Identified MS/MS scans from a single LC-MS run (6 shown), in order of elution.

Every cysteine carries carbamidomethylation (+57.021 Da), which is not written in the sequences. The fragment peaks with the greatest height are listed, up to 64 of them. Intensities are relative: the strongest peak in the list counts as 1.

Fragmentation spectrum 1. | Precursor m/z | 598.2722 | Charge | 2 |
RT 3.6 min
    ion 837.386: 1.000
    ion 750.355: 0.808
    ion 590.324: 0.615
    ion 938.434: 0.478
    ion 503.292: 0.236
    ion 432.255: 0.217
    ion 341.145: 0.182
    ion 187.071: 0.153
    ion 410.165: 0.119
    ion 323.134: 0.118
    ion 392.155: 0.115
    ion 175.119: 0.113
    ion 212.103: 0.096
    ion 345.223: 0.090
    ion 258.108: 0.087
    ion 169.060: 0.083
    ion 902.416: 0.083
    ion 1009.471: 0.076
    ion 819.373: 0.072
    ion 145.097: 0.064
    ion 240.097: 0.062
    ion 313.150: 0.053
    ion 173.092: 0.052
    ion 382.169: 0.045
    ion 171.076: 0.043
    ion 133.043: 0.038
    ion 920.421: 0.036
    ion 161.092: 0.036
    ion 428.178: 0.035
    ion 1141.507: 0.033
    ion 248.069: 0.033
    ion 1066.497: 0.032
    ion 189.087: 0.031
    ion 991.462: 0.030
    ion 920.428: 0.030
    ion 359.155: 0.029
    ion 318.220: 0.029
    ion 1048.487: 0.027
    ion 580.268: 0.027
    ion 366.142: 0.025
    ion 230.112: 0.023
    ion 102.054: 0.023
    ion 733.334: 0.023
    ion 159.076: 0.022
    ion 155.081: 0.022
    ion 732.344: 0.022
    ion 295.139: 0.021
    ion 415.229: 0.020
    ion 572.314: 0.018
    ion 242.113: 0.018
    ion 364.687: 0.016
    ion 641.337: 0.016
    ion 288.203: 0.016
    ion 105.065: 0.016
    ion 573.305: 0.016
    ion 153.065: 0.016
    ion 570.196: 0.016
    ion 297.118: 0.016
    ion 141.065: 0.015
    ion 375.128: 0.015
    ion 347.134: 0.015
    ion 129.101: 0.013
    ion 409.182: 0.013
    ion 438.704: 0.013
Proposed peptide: EGATSCSASGIR
Posterior probability: 0.99
Calculated monoisotopic mass: 1194.5299 Da | Explained intensity: 83% | Order taken from the database: none
Peak assignments:
ion	m/z
y8	837.39
y7	750.36
y6	590.32
y9	938.43
y5	503.29
y4	432.26
b4-H2O	341.15
b2	187.07
y1	175.12
y3	345.22
b3	258.11
b2-H2O	169.06
y10	1009.47
y8-H2O	819.37
internal AT-CO	145.10
b3-H2O	240.10
internal AT	173.09
internal TS-H2O	171.08
imm C(cam)	133.04
internal TS-CO	161.09
b5-H2O	428.18
internal SC	248.07
y11	1066.50
internal TS	189.09
y10-H2O	991.46
y9-H2O	920.43
b4	359.16
y11-H2O	1048.49
a3	230.11
a1	102.05
y7-NH3	733.33
a2	159.08
internal AT-H2O	155.08
y7-H2O	732.34
y4-NH3	415.23
y6-H2O	572.31
y2	288.20

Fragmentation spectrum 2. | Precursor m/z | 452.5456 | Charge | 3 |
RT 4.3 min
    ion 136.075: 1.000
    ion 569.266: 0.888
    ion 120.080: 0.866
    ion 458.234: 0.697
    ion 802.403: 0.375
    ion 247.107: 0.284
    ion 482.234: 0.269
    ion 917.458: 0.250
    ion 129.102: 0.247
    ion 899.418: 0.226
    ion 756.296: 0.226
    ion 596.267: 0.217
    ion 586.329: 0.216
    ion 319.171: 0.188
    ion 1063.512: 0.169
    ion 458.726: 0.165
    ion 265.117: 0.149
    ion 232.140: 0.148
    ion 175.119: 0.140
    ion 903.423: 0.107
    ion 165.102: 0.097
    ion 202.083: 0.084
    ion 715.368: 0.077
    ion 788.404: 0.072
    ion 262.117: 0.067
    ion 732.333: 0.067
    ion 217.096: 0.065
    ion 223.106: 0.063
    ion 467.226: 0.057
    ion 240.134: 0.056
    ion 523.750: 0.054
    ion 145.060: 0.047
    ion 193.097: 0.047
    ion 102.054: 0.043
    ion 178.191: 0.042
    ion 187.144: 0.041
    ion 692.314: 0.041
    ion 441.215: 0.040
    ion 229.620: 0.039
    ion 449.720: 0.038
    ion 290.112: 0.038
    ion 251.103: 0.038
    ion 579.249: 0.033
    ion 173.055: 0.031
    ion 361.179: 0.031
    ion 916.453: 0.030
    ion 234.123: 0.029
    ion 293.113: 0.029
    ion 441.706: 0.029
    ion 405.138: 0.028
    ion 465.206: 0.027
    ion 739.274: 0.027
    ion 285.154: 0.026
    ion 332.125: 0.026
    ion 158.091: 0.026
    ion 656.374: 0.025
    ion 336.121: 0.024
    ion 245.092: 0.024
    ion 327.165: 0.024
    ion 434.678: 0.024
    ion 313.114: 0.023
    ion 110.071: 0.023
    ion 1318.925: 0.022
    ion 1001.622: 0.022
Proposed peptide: EYFNSEKPEGR
Posterior probability: 0.99
Calculated monoisotopic mass: 1354.6153 Da | Explained intensity: 55% | Order taken from the database: E1-Y2
Peak assignments:
ion	m/z
imm Y	136.08
imm F	120.08
y4	458.23
y7	802.40
y8-NH3	899.42
y5	586.33
y9	1063.51
y8(2+)	458.73
a2	265.12
y2	232.14
y1	175.12
internal NS	202.08
y6	715.37
internal FN	262.12
y9-NH3(2+)	523.75
a1	102.05
y4(2+)	229.62
y8-H2O(2+)	449.72
y3	361.18
y8	916.45
internal FN-CO	234.12
b2	293.11
y5-NH3(2+)	285.15
y1-NH3	158.09

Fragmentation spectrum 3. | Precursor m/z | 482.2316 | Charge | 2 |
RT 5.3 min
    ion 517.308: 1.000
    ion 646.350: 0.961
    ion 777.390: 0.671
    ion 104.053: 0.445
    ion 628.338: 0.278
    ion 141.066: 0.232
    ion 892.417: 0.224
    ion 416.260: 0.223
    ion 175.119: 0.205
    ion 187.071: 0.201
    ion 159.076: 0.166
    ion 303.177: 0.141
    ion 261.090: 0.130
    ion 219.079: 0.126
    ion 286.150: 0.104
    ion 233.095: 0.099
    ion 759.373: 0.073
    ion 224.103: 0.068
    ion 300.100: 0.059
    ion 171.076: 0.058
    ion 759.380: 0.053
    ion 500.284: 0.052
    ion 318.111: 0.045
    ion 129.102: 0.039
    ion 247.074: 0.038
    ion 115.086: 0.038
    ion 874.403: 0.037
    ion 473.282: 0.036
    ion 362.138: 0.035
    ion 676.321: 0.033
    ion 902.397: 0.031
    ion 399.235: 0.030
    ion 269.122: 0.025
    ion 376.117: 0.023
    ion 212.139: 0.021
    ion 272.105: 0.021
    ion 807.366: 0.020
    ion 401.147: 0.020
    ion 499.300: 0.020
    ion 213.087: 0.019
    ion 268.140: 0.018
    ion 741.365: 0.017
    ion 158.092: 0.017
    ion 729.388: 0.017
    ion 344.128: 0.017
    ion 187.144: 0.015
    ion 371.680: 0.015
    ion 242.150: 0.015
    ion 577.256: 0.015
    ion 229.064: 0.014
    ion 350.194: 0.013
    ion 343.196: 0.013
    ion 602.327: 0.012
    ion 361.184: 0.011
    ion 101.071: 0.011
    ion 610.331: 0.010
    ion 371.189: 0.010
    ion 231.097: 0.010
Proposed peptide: ADMETLQR
Posterior probability: 0.99
Calculated monoisotopic mass: 962.4491 Da | Explained intensity: 86% | Order taken from the database: none
Peak assignments:
ion	m/z
y4	517.31
y5	646.35
y6	777.39
imm M	104.05
y5-H2O	628.34
y7	892.42
y3	416.26
y1	175.12
b2	187.07
a2	159.08
y2	303.18
internal ME	261.09
internal DM-CO	219.08
y2-NH3	286.15
internal ME-CO	233.10
b3-H2O	300.10
y6-H2O	759.38
y4-NH3	500.28
b3	318.11
internal DM	247.07
y7-H2O	874.40
internal MET	362.14
y3-NH3	399.24
internal DME	376.12
y4-H2O	499.30
internal ET-H2O	213.09
y1-NH3	158.09
internal MET-H2O	344.13
internal LQ	242.15
internal TLQ	343.20
imm Q	101.07
internal ET	231.10

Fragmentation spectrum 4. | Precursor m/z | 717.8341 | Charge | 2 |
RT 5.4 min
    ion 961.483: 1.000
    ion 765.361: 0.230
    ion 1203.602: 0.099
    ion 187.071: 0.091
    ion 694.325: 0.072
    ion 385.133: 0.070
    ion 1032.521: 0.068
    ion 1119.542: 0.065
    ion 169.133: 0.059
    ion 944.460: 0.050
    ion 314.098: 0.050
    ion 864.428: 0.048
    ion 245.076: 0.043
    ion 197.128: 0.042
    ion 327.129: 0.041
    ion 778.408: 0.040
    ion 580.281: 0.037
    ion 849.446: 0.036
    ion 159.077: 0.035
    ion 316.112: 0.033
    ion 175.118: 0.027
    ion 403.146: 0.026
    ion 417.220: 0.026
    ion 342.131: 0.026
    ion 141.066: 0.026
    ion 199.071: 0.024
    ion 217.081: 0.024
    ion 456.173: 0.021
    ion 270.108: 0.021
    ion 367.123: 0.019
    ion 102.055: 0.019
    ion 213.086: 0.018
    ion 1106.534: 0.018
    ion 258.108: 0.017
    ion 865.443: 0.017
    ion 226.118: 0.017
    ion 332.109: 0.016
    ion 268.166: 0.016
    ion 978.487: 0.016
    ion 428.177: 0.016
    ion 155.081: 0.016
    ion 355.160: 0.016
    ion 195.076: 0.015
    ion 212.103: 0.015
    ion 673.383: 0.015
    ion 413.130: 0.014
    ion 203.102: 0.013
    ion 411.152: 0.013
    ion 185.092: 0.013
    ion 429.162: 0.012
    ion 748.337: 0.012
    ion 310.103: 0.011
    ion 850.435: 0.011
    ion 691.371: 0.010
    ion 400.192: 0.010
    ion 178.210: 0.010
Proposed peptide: ADESAPVANYNQR
Posterior probability: 0.99
Calculated monoisotopic mass: 1433.6535 Da | Explained intensity: 78% | Order taken from the database: A1-D2, N11-Q12
Peak assignments:
ion	m/z
y8	961.48
y6	765.36
b2	187.07
y5	694.33
b4-H2O	385.13
y9	1032.52
y10	1119.54
internal PV-CO	169.13
y8-NH3	944.46
internal DES-H2O	314.10
y7	864.43
internal DE	245.08
internal PV	197.13
y4	580.28
a2	159.08
b3	316.11
y1	175.12
b4	403.15
y3	417.22
internal ES-H2O	199.07
internal ES	217.08
b5-H2O	456.17
imm E	102.06
internal DES	332.11
internal APV	268.17
y6-NH3	748.34
y3-NH3	400.19

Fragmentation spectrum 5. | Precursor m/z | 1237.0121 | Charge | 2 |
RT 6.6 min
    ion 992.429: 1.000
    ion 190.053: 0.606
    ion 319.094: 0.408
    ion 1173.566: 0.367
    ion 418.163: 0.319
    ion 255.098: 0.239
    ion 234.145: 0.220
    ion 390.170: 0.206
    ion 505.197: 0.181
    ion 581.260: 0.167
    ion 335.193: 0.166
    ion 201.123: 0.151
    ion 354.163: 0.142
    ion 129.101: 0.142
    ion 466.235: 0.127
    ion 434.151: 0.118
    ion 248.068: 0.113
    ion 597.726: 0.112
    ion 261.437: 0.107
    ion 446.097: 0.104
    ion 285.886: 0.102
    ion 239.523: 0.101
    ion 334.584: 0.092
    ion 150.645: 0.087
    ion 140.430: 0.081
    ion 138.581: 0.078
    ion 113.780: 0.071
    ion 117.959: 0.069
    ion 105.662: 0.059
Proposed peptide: (+42.01)-M(+15.99)EVSCGQAESSEKPNAEDMTSK
Posterior probability: 0.90
Calculated monoisotopic mass: 2472.0091 Da | Explained intensity: 70% | Order taken from the database: C5-K13, P14-E17, S21-K22
Peak assignments:
ion	m/z
y9	992.43
b1	190.05
b2	319.09
b3	418.16
b2-CH4SO	255.10
y2	234.15
a3	390.17
b4	505.20
y5	581.26
y3	335.19
b3-CH4SO	354.16
y1-H2O	129.10
y4	466.24
internal SC	248.07

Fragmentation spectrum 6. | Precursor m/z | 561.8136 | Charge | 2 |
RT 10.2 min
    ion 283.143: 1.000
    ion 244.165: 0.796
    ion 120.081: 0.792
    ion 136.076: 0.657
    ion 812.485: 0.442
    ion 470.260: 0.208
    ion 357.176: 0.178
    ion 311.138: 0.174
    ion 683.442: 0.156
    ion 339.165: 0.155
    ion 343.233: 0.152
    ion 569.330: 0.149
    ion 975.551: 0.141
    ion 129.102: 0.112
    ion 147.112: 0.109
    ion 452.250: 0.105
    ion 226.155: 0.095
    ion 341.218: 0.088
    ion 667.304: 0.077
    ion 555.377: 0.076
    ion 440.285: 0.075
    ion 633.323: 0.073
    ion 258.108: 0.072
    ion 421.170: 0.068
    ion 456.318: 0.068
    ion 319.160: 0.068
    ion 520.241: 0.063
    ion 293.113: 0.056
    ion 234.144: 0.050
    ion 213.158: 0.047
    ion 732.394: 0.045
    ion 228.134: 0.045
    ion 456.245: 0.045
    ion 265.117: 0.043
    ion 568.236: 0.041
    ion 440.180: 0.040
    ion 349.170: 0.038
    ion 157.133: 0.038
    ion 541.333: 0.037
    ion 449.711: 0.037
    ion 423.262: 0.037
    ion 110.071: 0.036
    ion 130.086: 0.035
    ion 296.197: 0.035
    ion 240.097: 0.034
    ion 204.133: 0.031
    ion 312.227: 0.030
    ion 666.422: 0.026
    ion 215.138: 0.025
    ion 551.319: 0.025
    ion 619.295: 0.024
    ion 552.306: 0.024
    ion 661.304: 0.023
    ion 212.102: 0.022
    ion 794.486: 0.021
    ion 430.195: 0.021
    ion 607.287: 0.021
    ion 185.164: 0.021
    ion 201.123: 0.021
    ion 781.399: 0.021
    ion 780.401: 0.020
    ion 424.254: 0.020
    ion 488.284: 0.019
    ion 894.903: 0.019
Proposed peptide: FYEQVLVPK
Posterior probability: 0.99
Calculated monoisotopic mass: 1121.6121 Da | Explained intensity: 84% | Order taken from the database: none
Peak assignments:
ion	m/z
a2	283.14
y2	244.17
imm F	120.08
imm Y	136.08
y7	812.49
internal EQVL	470.26
internal EQV	357.18
b2	311.14
y6	683.44
internal EQV-H2O	339.17
y3	343.23
y8	975.55
y1-H2O	129.10
y1	147.11
y2-H2O	226.16
internal QVL	341.22
b5	667.30
y5	555.38
internal QVLV	440.29
internal EQ	258.11
internal YEQ	421.17
y4	456.32
internal YEQV	520.24
internal YE	293.11
internal VL	213.16
internal QV	228.13
internal YE-CO	265.12
b4	568.24
b3	440.18
y1-NH3	130.09
internal EQ-H2O	240.10
internal VLV	312.23
y6-NH3	666.42
internal VL-CO	185.16

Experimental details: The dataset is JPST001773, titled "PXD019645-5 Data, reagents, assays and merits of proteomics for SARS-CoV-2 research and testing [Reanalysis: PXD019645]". The digest was prepared with trypsin. The mass spectrometer used for acquisition was Orbitrap Fusion Lumos.